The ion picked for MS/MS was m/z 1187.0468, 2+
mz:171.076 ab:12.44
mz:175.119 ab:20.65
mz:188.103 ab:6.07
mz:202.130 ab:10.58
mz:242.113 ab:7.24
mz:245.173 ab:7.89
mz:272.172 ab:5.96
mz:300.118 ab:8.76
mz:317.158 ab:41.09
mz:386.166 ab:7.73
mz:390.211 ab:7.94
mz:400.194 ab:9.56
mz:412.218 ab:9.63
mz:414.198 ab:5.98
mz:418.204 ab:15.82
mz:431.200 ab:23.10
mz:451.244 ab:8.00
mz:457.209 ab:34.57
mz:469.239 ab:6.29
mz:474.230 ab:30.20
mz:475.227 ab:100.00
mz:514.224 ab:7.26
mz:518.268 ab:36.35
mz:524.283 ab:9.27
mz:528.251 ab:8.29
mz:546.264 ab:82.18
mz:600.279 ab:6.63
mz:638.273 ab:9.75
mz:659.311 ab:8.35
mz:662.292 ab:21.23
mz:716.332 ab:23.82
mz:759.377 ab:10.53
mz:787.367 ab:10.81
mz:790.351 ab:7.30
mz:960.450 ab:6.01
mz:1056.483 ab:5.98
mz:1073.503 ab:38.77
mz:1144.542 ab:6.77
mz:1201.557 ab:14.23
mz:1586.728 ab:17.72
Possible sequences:
* [iTRAQ4plex]-GDTGAP[Oxidation]GAP[Oxidation]GSQGAP[Oxidation]GLQGMP[Oxidation]GER - 0.75
Peak annotations:
| m/z | ion |
|---|---|
| 175.12 | y1 |
| 474.23 | y4 |
| 662.29 | y6 |
| 790.35 | y7 |
| 960.45 | y9 |
| 1073.50 | y10 |
| 1144.54 | y11 |
| 1201.56 | y12 |
| 1586.73 | y16 |
| 202.13 | b1 |
| 317.16 | b2 |
| 418.20 | b3 |
| 475.23 | b4 |
| 546.26 | b5 |
| 659.31 | b6 |
| 716.33 | b7 |
| 787.37 | b8 |
| 1056.48 | y10-17 |
| 400.19 | b3-18 |
| 528.25 | b5-18 |
| 390.21 | a3 |
| 518.27 | a5 |
| 759.38 | a8 |
| 171.08 | int. P[Oxidation]G |
| 242.11 | int. GAP[Oxidation] |
| 300.12 | int. P[Oxidation]GE |
| 386.17 | int. P[Oxidation]GSQ |
| 412.22 | int. P[Oxidation]GLQ |
| 469.24 | int. P[Oxidation]GLQG |
| 514.22 | int. P[Oxidation]GSQGA |
| 600.28 | int. P[Oxidation]GLQGM |

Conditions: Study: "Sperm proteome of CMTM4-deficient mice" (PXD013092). The origin of the sample is Mus musculus. Sample details: material: sperm; itraq mix: Cmtm4 knockout and wild type. Proteolysis was carried out with trypsin. Acquisition was done on Q Exactive.